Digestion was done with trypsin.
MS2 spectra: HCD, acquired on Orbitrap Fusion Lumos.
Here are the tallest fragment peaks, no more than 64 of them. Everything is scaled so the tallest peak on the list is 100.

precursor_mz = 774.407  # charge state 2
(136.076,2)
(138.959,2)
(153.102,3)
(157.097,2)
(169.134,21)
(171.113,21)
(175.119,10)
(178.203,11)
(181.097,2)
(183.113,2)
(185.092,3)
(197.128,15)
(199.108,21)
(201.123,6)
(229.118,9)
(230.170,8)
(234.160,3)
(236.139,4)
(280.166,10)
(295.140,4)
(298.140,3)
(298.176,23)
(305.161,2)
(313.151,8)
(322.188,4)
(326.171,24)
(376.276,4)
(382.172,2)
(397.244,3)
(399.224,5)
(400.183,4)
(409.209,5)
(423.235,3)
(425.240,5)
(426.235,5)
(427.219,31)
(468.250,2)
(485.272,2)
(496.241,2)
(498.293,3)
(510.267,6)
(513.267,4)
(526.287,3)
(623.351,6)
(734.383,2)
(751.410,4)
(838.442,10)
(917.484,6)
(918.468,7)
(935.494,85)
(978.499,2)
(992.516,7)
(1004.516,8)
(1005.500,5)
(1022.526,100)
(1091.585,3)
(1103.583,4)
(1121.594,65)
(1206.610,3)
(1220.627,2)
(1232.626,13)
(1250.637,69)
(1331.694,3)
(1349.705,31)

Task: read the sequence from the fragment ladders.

Precursor m/z 774.407, charge 2+, neutral mass 1546.799 Da.

y series, C-terminal residue first, counted from water plus a proton (19.018):
y1 175.119: +156.101 = R
y2 322.188: +147.069 = F
y3 423.235: +101.047 = T
y4 510.267: +87.032 = S
y5 623.351: +113.084 = L/I
y6 751.410: +128.059 = Q
y7 838.442: +87.032 = S
y8 935.494: +97.052 = P
y9 1022.526: +87.032 = S
y10 1121.594: +99.068 = V
y11 1250.637: +129.043 = E
y12 1349.705: +99.068 = V
From the last y ion to the intact peptide (MH+): 198.10 = a mass that would fit P + T

b ladder from the N-terminus, baseline proton = 1.007:
b2 199.108: +198.101 = a mass that would fit P + T
b3 298.176: +99.068 = V
b4 427.219: +129.043 = E
b5 526.287: +99.068 = V

Putting the steps together: {198.101}VEVSPSQLSTFR. This is not a full sequence. Any L could be I.

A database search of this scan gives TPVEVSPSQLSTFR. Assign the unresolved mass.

198.101 Da is TP, whose residues add up to 198.100.
The whole peptide comes to 1546.799 Da, against 1546.799 measured.

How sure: 99%
Peak identities: 175.119 is y1 | 322.188 is y2 | 423.235 is y3 | 510.267 is y4 | 623.351 is y5 | 751.410 is y6 | 838.442 is y7 | 935.494 is y8 | 468.250 is y8 2+ | 1022.526 is y9 | 1121.594 is y10 | 1250.637 is y11 | 1349.705 is y12 | 199.108 is b2 | 298.176 is b3 | 427.219 is b4 | 526.287 is b5 | 305.161 is y2-NH3 | 734.383 is y6-NH3 | 917.484 is y8-H2O | 918.468 is y8-NH3 | 1004.516 is y9-H2O | 1005.500 is y9-NH3 | 1103.583 is y10-H2O | 1232.626 is y11-H2O | 1331.694 is y12-H2O | 181.097 is b2-H2O | 280.166 is b3-H2O | 409.209 is b4-H2O | 171.113 is a2 | 399.224 is a4 | 498.293 is a5 | 157.097 is internal SP-CO | 169.134 is internal PV-CO | 183.113 is internal LS-H2O | 185.092 is internal SP | 197.128 is internal PV | 201.123 is internal LS | 229.118 is internal VE | 295.140 is internal PSQ-H2O | 313.151 is internal PSQ | 326.171 is internal PVE | 400.183 is internal SPSQ | 425.240 is internal PVEV | 426.235 is internal PSQL | 513.267 is internal PSQLS